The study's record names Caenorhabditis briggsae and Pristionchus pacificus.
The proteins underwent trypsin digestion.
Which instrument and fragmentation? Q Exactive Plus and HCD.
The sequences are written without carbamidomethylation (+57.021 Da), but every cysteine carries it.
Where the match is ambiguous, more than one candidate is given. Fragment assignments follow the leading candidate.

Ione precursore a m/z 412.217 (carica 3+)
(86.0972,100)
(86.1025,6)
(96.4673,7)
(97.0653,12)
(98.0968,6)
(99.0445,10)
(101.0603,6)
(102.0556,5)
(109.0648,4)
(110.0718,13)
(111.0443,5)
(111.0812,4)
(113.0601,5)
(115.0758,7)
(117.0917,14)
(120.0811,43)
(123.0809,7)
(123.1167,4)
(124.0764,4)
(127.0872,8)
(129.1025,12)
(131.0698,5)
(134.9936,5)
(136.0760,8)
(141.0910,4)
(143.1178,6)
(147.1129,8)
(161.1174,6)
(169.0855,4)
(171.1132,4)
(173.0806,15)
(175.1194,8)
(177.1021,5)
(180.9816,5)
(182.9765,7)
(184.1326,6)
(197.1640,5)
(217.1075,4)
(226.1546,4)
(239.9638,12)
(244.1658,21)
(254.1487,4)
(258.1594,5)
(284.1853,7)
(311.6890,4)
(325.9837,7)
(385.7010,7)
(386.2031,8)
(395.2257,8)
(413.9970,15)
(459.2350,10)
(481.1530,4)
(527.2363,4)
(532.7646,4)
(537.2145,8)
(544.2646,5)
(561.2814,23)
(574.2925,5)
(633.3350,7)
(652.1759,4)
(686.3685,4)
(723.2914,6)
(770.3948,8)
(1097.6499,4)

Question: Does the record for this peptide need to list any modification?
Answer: Negative.

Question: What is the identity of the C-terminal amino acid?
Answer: Lysine, K.

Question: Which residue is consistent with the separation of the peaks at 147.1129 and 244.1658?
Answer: Taking the difference yields 97.0529, in agreement with proline (P), residue mass 97.0528.

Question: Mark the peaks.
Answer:
- 147.11: y1 +K
- 244.17: y2 +P
- 633.34: y5 +NFQ
- 770.39: y6 +H
- 385.70: y6++
- 459.24: y7++ +F
- 532.76: y8++ +F
- 561.28: y9++ +G
- 171.11: b2 +IG
- 129.10: y1-H2O
- 226.15: y2-H2O
- 143.12: a2
- 527.24: HNFQ internal
- 86.10: imm(L/I)
- 110.07: imm(H)
- 120.08: imm(F)

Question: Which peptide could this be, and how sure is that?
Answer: IGFFHNFQPK - firm, 99%

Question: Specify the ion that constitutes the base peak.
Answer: The signal at m/z 86.0972 corresponds to imm(L/I), namely the immonium ion of leucine or isoleucine.